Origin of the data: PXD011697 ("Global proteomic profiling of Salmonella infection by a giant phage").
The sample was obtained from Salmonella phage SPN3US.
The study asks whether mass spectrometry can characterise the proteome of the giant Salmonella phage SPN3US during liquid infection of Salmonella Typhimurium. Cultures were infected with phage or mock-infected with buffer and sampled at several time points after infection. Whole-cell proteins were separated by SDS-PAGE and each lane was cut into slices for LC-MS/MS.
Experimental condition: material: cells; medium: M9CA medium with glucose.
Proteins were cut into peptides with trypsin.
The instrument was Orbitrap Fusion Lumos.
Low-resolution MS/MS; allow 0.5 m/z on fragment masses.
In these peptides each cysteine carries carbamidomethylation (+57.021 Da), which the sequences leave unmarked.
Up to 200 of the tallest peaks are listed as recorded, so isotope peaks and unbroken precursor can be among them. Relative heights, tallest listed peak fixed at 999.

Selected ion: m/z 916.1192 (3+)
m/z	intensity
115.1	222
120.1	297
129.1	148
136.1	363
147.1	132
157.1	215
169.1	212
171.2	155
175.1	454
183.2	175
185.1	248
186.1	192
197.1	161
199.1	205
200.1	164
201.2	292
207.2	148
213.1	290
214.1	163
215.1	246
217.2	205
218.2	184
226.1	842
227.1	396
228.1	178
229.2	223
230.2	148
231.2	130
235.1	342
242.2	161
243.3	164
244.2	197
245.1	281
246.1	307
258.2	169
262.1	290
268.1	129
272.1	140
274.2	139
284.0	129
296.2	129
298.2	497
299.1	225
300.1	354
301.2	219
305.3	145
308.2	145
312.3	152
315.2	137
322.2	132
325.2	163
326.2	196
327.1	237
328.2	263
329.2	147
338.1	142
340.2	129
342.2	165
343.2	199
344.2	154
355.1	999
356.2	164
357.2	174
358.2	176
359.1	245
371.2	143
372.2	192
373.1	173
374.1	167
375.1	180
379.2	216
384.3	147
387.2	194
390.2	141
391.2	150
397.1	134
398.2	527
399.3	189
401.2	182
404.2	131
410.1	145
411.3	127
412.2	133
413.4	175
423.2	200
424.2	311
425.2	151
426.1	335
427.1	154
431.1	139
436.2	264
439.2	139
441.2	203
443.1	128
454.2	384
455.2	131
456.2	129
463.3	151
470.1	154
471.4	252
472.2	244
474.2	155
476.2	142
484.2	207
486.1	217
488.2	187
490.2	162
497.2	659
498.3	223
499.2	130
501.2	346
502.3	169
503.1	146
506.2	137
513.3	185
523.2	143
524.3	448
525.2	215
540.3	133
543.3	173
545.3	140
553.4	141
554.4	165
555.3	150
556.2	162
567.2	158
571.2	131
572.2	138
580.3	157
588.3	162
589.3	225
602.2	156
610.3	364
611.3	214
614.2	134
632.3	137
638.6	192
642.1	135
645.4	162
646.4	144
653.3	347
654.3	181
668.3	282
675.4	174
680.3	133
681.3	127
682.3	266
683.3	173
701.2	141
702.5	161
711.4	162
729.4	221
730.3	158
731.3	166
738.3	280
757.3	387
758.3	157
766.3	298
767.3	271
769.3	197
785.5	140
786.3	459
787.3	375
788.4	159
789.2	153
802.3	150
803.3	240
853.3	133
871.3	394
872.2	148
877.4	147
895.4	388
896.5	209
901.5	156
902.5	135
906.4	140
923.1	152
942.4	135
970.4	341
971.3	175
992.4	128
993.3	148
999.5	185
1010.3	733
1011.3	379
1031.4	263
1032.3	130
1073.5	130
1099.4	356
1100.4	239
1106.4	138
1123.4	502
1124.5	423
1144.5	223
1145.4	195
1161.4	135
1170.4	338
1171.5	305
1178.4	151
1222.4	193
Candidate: (+26.02)-AHYVLM(+15.99)NVEAPQEVIDELETTFR (0.90)
PTMs: an acetaldehyde adduct on the N-terminus and oxidation on M6
Monoisotopic mass: 2745.3320 Da
Mass error: +1.4 ppm
Matched intensity: 24%
Bond coverage: 17 of 22
Observed mass: 2745.336 Da
Stretches of unproven order: A1-H2, P11-V14, E17-L18
Peaks accounted for: y1 175.1, y2 322.2, y3 423.2, y4 524.3, y5 653.3, y7 895.4, y8 1010.3, y9 1123.4, b2 235.1, b3 398.2, b4 497.2, b5 610.3, b6 757.3, b7 871.3, b8 970.4, b9 1099.4, b10 1170.4, y1-H2O 157.1, b7-H2O 853.3, imm(F) 120.1, imm(Y) 136.1, b3 13C 399.3, b4 13C 498.3, y5 13C 654.3, b6 13C 758.3, b7 13C 872.2, y7 13C 896.5, b8 13C 971.3, y8 13C 1011.3, b9 13C 1100.4, y9 13C 1124.5, b10 13C 1171.5